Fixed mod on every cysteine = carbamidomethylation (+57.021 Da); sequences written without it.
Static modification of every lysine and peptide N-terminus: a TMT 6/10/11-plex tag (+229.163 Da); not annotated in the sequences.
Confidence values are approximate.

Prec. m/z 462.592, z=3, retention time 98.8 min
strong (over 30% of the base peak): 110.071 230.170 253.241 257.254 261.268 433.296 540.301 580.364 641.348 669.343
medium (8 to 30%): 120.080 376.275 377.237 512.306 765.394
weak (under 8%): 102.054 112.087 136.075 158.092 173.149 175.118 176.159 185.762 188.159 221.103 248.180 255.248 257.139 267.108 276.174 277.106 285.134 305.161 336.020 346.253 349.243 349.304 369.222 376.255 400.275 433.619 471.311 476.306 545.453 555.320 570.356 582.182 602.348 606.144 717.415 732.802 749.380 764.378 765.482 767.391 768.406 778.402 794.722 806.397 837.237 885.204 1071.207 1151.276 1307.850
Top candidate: FYEHFGK (99%)
Mods: only the fixed ones | Formula: C62[13C]8H98N12[15N]2O15 | Monoisotopic mass: 1384.7545 Da | Explained intensity: 65% | Backbone bonds with an ion: 6 of 6 | Order taken from the database: none
Interpreted peaks:
| m/z | ion |
|---|---|
| 102.054 | imm(E) |
| 110.071 | imm(H) |
| 120.080 | imm(F) |
| 136.075 | imm(Y) |
| 230.170 | intact tag |
| 257.139 | internal HF-28 |
| 267.108 | internal EH |
| 285.134 | internal HF |
| 349.243 | a1 |
| 376.275 | y1 |
| 377.237 | b1 |
| 433.296 | y2 |
| 512.306 | a2 |
| 540.301 | b2 |
| 580.364 | y3 |
| 641.348 | a3 |
| 669.343 | b3 |
| 778.402 | a4 |
| 806.397 | b4 |

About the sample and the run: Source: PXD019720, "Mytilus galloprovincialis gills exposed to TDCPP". Biological source: Mytilus galloprovincialis. Conditions of this sample: run type: fraction series; material: gills; mixed conditions: control, solvent control (acetone) and TDCPP 10 µg/L at 7 and 28 days; extract: high pH reversed-phase peptide fraction; fraction: fraction 8. Digested with trypsin. The instrument in this experiment was LTQ Orbitrap Elite.